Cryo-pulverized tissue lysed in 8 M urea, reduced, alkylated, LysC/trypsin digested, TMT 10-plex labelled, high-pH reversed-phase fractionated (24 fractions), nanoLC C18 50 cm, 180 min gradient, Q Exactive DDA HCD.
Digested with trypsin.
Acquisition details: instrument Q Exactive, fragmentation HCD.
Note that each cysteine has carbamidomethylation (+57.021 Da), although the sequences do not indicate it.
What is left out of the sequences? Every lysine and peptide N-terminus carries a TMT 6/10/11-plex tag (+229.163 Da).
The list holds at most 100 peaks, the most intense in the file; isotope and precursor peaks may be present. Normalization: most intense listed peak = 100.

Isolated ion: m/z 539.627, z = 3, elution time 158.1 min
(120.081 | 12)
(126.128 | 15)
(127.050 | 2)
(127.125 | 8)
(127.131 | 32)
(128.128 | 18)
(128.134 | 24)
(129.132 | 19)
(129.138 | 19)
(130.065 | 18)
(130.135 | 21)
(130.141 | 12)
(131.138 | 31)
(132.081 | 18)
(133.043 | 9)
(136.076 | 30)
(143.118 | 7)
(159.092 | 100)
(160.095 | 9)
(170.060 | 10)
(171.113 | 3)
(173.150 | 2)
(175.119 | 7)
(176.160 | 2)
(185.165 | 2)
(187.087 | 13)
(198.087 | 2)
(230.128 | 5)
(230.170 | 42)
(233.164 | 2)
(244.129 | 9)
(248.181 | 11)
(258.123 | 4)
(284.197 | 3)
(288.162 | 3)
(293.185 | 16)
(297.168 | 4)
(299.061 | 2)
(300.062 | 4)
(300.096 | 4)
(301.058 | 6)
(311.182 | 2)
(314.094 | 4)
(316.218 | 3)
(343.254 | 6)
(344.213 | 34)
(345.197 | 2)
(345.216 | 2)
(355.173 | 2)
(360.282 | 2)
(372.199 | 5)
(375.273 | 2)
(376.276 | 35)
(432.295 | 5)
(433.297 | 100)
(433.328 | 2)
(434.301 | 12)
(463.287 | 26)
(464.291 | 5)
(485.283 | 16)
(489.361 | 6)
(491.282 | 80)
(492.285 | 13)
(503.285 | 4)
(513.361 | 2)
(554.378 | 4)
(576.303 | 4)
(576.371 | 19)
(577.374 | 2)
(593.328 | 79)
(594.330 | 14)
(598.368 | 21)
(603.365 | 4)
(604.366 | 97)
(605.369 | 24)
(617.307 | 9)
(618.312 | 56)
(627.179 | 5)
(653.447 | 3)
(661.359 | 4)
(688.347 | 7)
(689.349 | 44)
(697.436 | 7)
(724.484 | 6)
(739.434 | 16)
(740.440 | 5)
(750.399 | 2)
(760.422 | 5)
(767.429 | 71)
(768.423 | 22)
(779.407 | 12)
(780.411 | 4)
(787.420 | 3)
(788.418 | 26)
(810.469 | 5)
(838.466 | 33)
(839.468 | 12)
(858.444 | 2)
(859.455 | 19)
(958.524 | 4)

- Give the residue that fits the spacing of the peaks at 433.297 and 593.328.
  That is a gap of 160.031, so it matches cysteine (C) with carbamidomethylation (residue mass 160.031).

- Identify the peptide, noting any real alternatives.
  NFLYAWCGK
ID confidence: very strong

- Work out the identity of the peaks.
  159.092,immonium W
433.297,y2
604.366,b3
491.282,b2
593.328,y3
767.429,b4
230.170,whole tag
376.276,y1
344.213,b1
838.466,b5
127.131,reporter
131.138,reporter
136.076,immonium Y
463.287,a2
128.134,reporter
605.369,b3 isotope
130.135,reporter
129.132,reporter
129.138,reporter
576.371,a3
128.128,reporter
739.434,a4
126.128,reporter
594.330,y3 isotope
492.285,b2 isotope
130.141,reporter
120.081,immonium F
839.468,b5 isotope
434.301,y2 isotope
779.407,y4
133.043,immonium C(cam)
160.095,immonium W isotope
127.125,reporter
230.128,int(AW-CO)
464.291,a2 isotope
740.440,a4 isotope
810.469,a5
297.168,y3++
780.411,y4 isotope
576.303,y3-NH3
258.123,int(AW)
316.218,a1
577.374,a3 isotope
345.216,b1 isotope
750.399,b4-NH3